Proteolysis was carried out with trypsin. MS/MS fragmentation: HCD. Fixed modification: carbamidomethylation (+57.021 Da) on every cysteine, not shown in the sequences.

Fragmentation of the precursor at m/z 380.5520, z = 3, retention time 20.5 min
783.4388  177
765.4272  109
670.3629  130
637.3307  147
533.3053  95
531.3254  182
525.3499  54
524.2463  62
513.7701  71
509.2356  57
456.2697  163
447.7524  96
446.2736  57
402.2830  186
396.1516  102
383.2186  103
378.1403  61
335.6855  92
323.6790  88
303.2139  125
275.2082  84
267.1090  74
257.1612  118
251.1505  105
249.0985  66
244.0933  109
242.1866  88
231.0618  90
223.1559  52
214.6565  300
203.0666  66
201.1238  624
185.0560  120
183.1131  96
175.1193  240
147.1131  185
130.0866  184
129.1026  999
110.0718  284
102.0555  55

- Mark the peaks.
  [(129.1026, "y1-H2O"), (201.1238, "a2"), (110.0718, "immonium H"), (147.1131, "y1"), (130.0866, "y1-NH3"), (783.4388, "y6"), (456.2697, "y7++"), (765.4272, "y6-H2O"), (383.2186, "y6-H2O++"), (396.1516, "internal EEH"), (447.7524, "y7-NH3++"), (275.2082, "y2"), (524.2463, "internal KEEH"), (378.1403, "internal EEH-H2O"), (509.2356, "internal EEHL"), (102.0555, "immonium E"), (525.3499, "y4")]

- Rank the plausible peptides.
  DLKEEHLKK (prob. 0.99)